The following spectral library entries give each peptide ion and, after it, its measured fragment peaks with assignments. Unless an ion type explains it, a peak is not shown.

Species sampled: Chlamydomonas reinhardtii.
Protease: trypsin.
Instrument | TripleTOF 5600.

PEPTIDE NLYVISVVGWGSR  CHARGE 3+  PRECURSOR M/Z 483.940
136.079:7 [immonium Y],
157.100:2 [VG internal],
158.097:2 [y1-NH3],
159.095:4 [immonium W],
200.144:11 [a2],
228.140:7 [b2],
253.136:3 [y4^2],
302.154:5 [y3-NH3],
319.178:25 [y3],
331.183:5 [y6^2],
363.210:3 [a3],
374.180:3 [b3-NH3],
391.203:23 [b3],
463.260:3 [YVIS internal],
488.236:2 [y4-NH3],
490.272:17 [b4],
505.258:29 [y4],
545.263:5 [y5-NH3],
562.282:100 [y5],
586.332:4 [b5-NH3],
603.356:6 [b5],
661.351:42 [y6],
672.383:13 [b6-H2O],
690.395:7 [b6],
760.413:4 [y7],
771.454:24 [b7-H2O],
789.456:2 [b7],
847.449:11 [y8],
888.536:5 [b8],
960.518:3 [y9]
Posterior probability: 0.99

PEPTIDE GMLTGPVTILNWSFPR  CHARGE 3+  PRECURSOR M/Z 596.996
161.079:17 [a2],
189.074:18 [b2],
255.151:20 [y2-NH3],
272.176:25 [y2],
385.195:10 [b4-H2O],
419.242:43 [y3],
506.280:100 [y4],
638.335:10 [b7-H2O],
656.364:12 [y11-H2O^2],
665.384:11 [y11^2],
692.348:50 [y5],
739.391:28 [b8-H2O],
757.403:12 [b8],
789.362:12 [y6-NH3],
800.967:9 [y14^2],
806.395:90 [y6],
852.455:12 [b9-H2O],
870.485:12 [b9],
902.468:22 [y7-NH3],
919.475:50 [y7],
1032.572:38 [y8],
1116.601:19 [y9-NH3],
1133.611:37 [y9],
1232.697:17 [y10]
Posterior probability: 0.99

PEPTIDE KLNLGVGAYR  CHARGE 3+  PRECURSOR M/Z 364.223
101.071:2 [GA-CO internal],
129.067:2 [GA internal],
136.076:2 [immonium Y],
175.120:2 [y1],
205.117:1 [y3^2],
228.139:2 [LN internal],
321.161:4 [y2-NH3],
338.188:22 [y2],
339.207:3 [b3-NH3],
356.234:8 [b3],
368.234:2 [b8-H2O^2],
384.232:1 [NLGV internal],
409.225:7 [y3],
441.326:2 [a4],
449.223:3 [y4-NH3],
466.247:100 [y4],
469.319:8 [b4],
498.345:4 [a5],
508.337:2 [b5-H2O],
526.343:54 [b5],
565.315:14 [y5],
597.418:2 [a6],
608.378:1 [b6-NH3],
622.339:3 [y6],
625.412:19 [b6],
682.430:3 [b7]
Posterior probability: 0.99

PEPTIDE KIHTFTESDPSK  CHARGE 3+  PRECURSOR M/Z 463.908
234.142:35 [y2],
313.191:23 [y3-H2O],
331.199:100 [y3],
379.239:26 [b3],
382.174:26 [y7^2],
462.281:35 [b4-H2O],
533.261:39 [y5],
763.349:61 [y7],
944.498:10 [b8],
1059.497:10 [b9]
Posterior probability: 0.99